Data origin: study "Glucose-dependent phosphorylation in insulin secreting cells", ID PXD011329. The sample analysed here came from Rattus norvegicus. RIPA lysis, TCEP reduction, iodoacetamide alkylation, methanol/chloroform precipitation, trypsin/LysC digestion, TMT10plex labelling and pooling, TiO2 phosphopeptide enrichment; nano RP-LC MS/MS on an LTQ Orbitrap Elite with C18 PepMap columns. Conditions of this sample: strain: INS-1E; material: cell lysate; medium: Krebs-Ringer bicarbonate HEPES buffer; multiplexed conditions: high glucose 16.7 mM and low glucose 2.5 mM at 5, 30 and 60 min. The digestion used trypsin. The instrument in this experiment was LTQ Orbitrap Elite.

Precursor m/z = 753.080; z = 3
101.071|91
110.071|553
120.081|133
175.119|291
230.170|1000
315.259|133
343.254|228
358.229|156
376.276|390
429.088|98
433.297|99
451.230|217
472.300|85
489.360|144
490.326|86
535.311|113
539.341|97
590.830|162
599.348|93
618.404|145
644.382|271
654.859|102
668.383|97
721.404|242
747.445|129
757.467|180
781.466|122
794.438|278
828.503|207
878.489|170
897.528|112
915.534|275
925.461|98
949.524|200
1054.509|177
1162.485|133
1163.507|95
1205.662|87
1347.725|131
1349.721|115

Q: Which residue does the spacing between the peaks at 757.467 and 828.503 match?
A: The residue matching the gap of 71.036 is alanine (A), residue mass 71.037.

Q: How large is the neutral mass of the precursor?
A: M = (m/z − 1.00728) × 3 = 2256.218 Da.

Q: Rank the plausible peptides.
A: [TMT6plex]-LETAIASHQQAMEELK[TMT6plex], 99%

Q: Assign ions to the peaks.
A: intact tag = 230.170, immonium H = 110.071, y1 = 376.276, b7 = 915.534, b4 = 644.382, b1 = 343.254, b6 = 828.503, y6 = 949.524, b5 = 757.467, y5 = 878.489, b9(2+) = 590.830, y3 = 618.404, y2 = 489.360, a1 = 315.259, y4 = 747.445, b7-18 = 897.528, b10(2+) = 654.859, immonium Q = 101.071, b2 = 472.300